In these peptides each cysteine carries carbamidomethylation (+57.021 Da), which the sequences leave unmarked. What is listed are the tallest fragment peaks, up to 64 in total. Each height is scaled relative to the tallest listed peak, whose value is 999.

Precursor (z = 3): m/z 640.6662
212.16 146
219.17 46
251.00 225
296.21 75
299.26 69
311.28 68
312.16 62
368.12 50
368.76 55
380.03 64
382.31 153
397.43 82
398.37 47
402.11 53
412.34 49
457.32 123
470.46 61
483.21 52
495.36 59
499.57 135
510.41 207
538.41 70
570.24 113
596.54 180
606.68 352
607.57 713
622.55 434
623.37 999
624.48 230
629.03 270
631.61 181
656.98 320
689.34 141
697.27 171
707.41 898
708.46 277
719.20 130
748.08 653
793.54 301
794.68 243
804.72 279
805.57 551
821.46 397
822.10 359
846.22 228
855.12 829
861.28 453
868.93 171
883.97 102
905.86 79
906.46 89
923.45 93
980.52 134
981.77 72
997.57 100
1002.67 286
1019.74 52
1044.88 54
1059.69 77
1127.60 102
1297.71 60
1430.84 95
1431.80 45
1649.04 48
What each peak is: 212.16 [y2 +GK[Label:13C(6)15N(2)]] | 311.28 [y3 +V] | 382.31 [y4 +A] | 510.41 [y5 +Q] | 623.37 [y6 +L] | 368.76 [y7 2+ +L] | 793.54 [y8 +G] | 397.43 [y8 2+] | 997.57 [y10 +GF] | 499.57 [y10 2+] | 607.57 [y12 2+ +SE] | 656.98 [y13 2+ +V] | 821.46 [y16 2+ +DTL] | 495.36 [b4] | 707.41 [b6 +LV] | 923.45 [b8 +SE] | 980.52 [b9 +G] | 1127.60 [b10 +F] | 1297.71 [b12 +GL] | 805.57 [b15 2+ +LQA] | 855.12 [b16 2+ +V] | 689.34 [b6-H2O] | 906.46 [b8-NH3] | 846.22 [b16-H2O 2+] | 624.48 [y6 isotope] | 708.46 [b6 isotope]
Peptide call: DYDTLVSEGFGLLQAVGK[Label:13C(6)15N(2)]
Estimated confidence: about even
Other candidates: DYDTIVSEGFGLLQAVGK[Label:13C(6)15N(2)] [about even]

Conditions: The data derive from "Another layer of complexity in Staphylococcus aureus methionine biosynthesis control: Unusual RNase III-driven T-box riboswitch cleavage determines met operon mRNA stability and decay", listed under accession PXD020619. The sample was sourced from Staphylococcus aureus subsp. aureus str. Newman. The sample: strain: Newman; material: cells; medium: chemically defined medium without methionine; treatment: methionine addition after methionine deprivation; dose: 10 mM methionine. The digest was prepared with trypsin. The fragment scans are low resolution (about ±0.5 m/z).